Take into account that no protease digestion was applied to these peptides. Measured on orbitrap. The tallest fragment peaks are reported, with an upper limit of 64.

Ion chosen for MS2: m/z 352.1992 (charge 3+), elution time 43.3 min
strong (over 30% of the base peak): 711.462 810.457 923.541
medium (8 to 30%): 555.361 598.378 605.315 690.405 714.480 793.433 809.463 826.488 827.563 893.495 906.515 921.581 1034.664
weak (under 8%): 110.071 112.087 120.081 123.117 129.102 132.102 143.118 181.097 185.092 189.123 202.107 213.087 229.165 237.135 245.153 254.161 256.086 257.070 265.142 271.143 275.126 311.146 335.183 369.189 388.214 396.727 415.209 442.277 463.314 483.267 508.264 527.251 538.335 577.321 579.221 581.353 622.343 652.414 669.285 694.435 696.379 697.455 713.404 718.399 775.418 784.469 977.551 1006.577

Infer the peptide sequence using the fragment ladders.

Taking the precursor at m/z 352.1992 with its charge of 3+, we get a neutral mass of 1053.576 Da.

y series, C-terminal end first, starting from the mass of water plus a proton (19.018):
y1 132.102: +113.084 = L/I
y2 189.123: +57.021 = G
y 555.361: +366.238 = residues not identified by this step
y 711.462: +156.101 = R
y 826.488: +115.026 = D
y 923.541: +97.053 = P
From the final y ion to the full peptide (MH+): 131.04 = M

From these steps alone: MPDR[366.238 Da]GL. L is written for L/I.

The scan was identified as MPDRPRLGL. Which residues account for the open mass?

The gap of 366.238 is PRL, calculated 366.238.
Calculated mass 1053.575 Da; observed 1053.576 Da.

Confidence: 99%
Peak annotations: 112.087 [imm R-NH3], 132.102 [y1], 185.092 [internal PD-CO], 189.123 [y2], 213.087 [internal PD], 254.161 [internal RP], 369.189 [internal PDR], 538.335 [y5-NH3], 555.361 [y5], 622.343 [internal PDRPR], 694.435 [y6-NH3], 711.462 [y6], 809.463 [y7-NH3], 826.488 [y7], 906.515 [y8-NH3], 923.541 [y8]